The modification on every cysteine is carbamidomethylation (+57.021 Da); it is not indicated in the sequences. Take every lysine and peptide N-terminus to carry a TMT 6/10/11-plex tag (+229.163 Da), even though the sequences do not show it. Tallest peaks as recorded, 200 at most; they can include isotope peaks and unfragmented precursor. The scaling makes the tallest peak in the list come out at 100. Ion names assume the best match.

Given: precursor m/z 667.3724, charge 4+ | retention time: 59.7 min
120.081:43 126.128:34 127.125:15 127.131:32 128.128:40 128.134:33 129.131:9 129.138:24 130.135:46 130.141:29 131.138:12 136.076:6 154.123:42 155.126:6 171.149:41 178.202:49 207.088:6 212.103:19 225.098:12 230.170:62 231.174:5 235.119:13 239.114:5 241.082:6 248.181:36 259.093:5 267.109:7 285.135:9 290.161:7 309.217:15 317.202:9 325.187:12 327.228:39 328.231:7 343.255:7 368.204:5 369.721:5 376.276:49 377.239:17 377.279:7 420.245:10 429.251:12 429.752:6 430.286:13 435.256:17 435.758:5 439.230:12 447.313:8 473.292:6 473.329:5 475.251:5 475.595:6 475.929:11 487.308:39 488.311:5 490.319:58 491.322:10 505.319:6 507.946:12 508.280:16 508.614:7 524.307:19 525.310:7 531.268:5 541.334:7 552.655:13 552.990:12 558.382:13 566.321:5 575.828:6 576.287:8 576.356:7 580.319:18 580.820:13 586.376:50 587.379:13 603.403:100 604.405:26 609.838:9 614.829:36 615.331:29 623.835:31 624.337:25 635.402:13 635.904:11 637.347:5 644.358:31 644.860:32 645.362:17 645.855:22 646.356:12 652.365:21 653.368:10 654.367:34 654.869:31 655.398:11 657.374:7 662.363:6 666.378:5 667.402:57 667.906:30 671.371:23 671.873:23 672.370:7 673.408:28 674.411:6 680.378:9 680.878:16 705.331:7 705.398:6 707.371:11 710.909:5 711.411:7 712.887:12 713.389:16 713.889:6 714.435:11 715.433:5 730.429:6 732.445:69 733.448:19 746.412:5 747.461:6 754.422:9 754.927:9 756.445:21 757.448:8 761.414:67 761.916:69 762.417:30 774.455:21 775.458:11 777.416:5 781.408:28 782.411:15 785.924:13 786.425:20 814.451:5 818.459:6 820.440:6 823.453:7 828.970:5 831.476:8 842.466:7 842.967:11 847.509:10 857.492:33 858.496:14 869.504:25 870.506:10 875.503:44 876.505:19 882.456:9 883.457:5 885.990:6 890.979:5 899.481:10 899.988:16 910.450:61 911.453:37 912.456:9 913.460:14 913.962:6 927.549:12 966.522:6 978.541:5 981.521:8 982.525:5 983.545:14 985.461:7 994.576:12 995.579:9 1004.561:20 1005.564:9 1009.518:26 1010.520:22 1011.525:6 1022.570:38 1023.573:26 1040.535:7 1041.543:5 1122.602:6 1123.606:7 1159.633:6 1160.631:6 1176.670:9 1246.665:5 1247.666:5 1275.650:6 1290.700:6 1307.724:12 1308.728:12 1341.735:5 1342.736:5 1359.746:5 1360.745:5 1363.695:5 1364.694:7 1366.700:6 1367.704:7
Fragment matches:
F immonium	120.081
reporter	126.128
reporter	127.125
reporter	127.131
reporter	128.128
reporter	128.134
reporter	129.131
reporter	129.138
reporter	130.135
reporter	130.141
reporter	131.138
int. HS-H2O	207.088
int. PN	212.103
int. HS	225.098
whole tag	230.170
whole tag M+1	231.174
int. HE-CO	239.114
int. HE	267.109
int. FH	285.135
b1	317.202
int. LPN	325.187
y1	376.276
y1 M+1	377.279
b2	430.286
y5²⁺	435.256
y5²⁺ M+1	435.758
int. PNLN	439.230
y2-NH3	473.292
b3	487.308
b3 M+1	488.311
y2	490.319
y2 M+1	491.322
a4	558.382
int. PNLNH	576.287
b9²⁺	580.319
b9²⁺ M+1	580.820
b4	586.376
b4 M+1	587.379
y3	603.403
y3 M+1	604.405
b10-H2O²⁺	614.829
b10-H2O²⁺ M+1	615.331
b10²⁺	623.835
b10²⁺ M+1	624.337
y9-NH3²⁺	645.855
y9-NH3²⁺ M+1	646.356
y9²⁺	654.367
y9²⁺ M+1	654.869
b5-H2O	655.398
b11-H2O²⁺	671.371
b11-H2O²⁺ M+1	671.873
b11-H2O²⁺ M+2	672.370
b5	673.408
b5 M+1	674.411
b11²⁺	680.378
int. PNLNHE	705.331
y10²⁺	710.909
y10²⁺ M+1	711.411
y4-H2O	714.435
y4-H2O M+1	715.433
y4	732.445
y4 M+1	733.448
y11²⁺	754.422
y11²⁺ M+1	754.927
b6-H2O	756.445
b6-H2O M+1	757.448
b6	774.455
b6 M+1	775.458
b13-NH3²⁺	777.416
b13²⁺	785.924
b13²⁺ M+1	786.425
b14²⁺	842.466
b14²⁺ M+1	842.967
a7	847.509
b7-H2O	857.492
b7-H2O M+1	858.496
y5	869.504
y5 M+1	870.506
b7	875.503
b7 M+1	876.505
b15-NH3²⁺	890.979
b15²⁺	899.481
b15²⁺ M+1	899.988
y6-NH3	966.522
y6	983.545
a8	994.576
a8 M+1	995.579
b8-H2O	1004.561
b8-H2O M+1	1005.564
b8	1022.570
b8 M+1	1023.573
b9	1159.633
b9 M+1	1160.631
b10	1246.665
b10 M+1	1247.666
y9-NH3	1290.700
y9	1307.724
y9 M+1	1308.728
b11-H2O	1341.735
b11-H2O M+1	1342.736
b11	1359.746
b11 M+1	1360.745
Peptide: SLGVSTTFHSLPNLNHELNK, confident, 99%
Mods: only the fixed ones | Chemical formula: C113[13C]8H194N30[15N]2O35 | Explained intensity: 58% | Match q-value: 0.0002 | Protein match: Lysophospholipase-like protein 1 (Lyplal1, Q3UFF7) | Position in protein: 197-216 | Organism: Mus musculus | Neutral mass: 2665.460 Da | Order taken from the database: P12-N13

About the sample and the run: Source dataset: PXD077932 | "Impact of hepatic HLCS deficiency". The sample under study is from Mus musculus. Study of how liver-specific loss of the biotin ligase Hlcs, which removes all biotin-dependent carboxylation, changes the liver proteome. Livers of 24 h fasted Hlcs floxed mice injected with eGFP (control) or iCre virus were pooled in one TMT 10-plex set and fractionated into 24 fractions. Sample details: run type: fraction series; material: liver; genotype: Hlcs floxed; time: 24 h fasted; tmt mix: eGFP-injected control and iCre-injected Hlcs liver knockout; fraction: 10. The digest was prepared with trypsin. The measurements used Orbitrap Fusion Lumos as the mass spectrometer and HCD for fragmentation.